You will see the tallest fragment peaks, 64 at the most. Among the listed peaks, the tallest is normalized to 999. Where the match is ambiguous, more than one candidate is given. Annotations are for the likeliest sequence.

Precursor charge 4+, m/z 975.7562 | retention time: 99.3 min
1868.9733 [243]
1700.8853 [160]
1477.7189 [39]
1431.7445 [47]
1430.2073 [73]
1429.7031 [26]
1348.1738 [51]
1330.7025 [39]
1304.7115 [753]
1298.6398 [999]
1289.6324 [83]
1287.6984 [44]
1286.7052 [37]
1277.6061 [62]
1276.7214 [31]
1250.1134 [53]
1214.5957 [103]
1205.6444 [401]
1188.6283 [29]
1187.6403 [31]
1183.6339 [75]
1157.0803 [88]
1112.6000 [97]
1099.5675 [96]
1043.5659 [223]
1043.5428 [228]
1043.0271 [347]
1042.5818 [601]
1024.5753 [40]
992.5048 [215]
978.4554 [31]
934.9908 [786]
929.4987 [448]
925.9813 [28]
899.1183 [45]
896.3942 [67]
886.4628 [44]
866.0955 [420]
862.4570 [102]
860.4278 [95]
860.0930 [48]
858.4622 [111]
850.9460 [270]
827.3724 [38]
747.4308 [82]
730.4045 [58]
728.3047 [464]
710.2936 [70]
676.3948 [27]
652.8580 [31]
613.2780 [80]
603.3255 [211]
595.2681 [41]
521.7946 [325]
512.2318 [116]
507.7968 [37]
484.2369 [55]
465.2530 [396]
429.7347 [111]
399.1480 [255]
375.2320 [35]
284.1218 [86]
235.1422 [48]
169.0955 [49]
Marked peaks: {"375.2320": "y(3)", "676.3948": "y(6)", "747.4308": "y(7)", "862.4570": "y(8)", "1112.6000": "y(10)", "1183.6339": "y(11)", "1330.7025": "y(12)", "1431.7445": "y(13)", "1700.8853": "y(16)", "850.9460": "y(16)++", "886.4628": "y(17)++", "1868.9733": "y(18)", "934.9908": "y(18)++", "992.5048": "y(19)++", "1043.0271": "y(20)++", "1099.5675": "y(21)++", "1157.0803": "y(22)++", "1214.5957": "y(23)++", "1250.1134": "y(24)++", "1298.6398": "y(25)++", "866.0955": "y(25)+++", "1348.1738": "y(26)++", "899.1183": "y(26)+++", "1429.7031": "y(27)++", "730.4045": "b(7)", "858.4622": "b(8)", "429.7347": "b(8)++", "929.4987": "b(9)", "465.2530": "b(9)++", "1042.5818": "b(10)", "521.7946": "b(10)++", "1205.6444": "b(11)", "603.3255": "b(11)++", "1304.7115": "b(12)", "652.8580": "b(12)++", "925.9813": "y(18)-H2O++", "1289.6324": "y(25)-H2O++", "1024.5753": "b(10)-H2O", "1187.6403": "b(11)-H2O", "1188.6283": "b(11)-NH3", "1286.7052": "b(12)-H2O", "1276.7214": "a(12)", "169.0955": "internal PA", "284.1218": "internal PAD", "399.1480": "internal PADD", "512.2318": "internal PADDL", "613.2780": "internal PADDLT", "1287.6984": "b(12)-H2O iso1", "1430.2073": "y(27)++ iso1"}
Best hit: (cam)-KGSITSVQAIYVPADDLTDPAPATTFAHLDATTVLSR (0.20); or K(cam)GSITSVQAIYVPADDLTDPAPATTFAHLDATTVLSR (0.15)
These differ only in where the modification sits.
Measured neutral mass: 3898.996 Da

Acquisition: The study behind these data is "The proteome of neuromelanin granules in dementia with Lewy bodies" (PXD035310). Origin (species): Homo sapiens. The digesting enzyme was trypsin. Fragmentation by HCD; spectra measured on Orbitrap Fusion Lumos.